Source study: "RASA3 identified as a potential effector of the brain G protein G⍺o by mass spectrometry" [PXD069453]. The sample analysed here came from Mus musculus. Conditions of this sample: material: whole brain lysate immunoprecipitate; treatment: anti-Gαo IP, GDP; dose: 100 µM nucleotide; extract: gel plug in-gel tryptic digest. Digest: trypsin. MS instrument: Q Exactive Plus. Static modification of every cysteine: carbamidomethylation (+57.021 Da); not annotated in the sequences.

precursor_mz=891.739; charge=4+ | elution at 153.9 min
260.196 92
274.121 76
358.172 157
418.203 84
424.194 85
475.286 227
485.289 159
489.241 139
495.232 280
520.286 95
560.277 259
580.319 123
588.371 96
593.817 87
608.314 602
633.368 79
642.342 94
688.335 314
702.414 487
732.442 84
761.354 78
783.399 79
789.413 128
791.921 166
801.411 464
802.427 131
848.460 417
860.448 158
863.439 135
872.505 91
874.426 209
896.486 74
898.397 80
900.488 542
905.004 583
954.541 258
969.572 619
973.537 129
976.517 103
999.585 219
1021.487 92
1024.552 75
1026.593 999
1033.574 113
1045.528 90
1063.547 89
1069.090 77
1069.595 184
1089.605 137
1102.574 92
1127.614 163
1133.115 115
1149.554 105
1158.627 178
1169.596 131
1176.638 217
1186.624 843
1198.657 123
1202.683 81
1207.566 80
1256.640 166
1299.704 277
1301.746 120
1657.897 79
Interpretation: GAASHALPSALSIPHTAILVTGAQLCGPAVNLSQIK (confidence 0.99)
Modifications: only the fixed ones
Calculated mass: 3562.9294 Da
Explained intensity: 63%
Bond coverage: 21 of 35
From protein: Capping protein-inhibiting regulator of actin dynamics (Cracd, Q5PR69)
Residues: 658-693
Order not fixed by the main ion series: G1-H5, P8-A10, P14-A17, T21-G22, P28-V30, S33-Q34, I35-K36
Assigned peaks: 260.196 [y2]; 274.121 [internal LC]; 358.172 [internal TGAQ]; 424.194 [b5]; 475.286 [y4]; 485.289 [y9 2+]; 495.232 [b6]; 520.286 [internal PHTAI]; 580.319 [a7]; 588.371 [y5]; 593.817 [y11 2+]; 608.314 [b7]; 633.368 [internal PHTAIL]; 702.414 [y6]; 791.921 [b17 2+]; 848.460 [b18 2+]; 863.439 [b10]; 905.004 [b19 2+]; 954.541 [b20 2+]; 969.572 [y9]; 976.517 [b11]; 1026.593 [y10]; 1033.574 [b22 2+]; 1063.547 [b12]; 1069.090 [b23 2+]; 1069.595 [b23 2+ isotope]; 1133.115 [b24 2+]; 1158.627 [b13-H2O]; 1169.596 [y11-NH3]; 1176.638 [b13]; 1186.624 [y11]; 1299.704 [y12]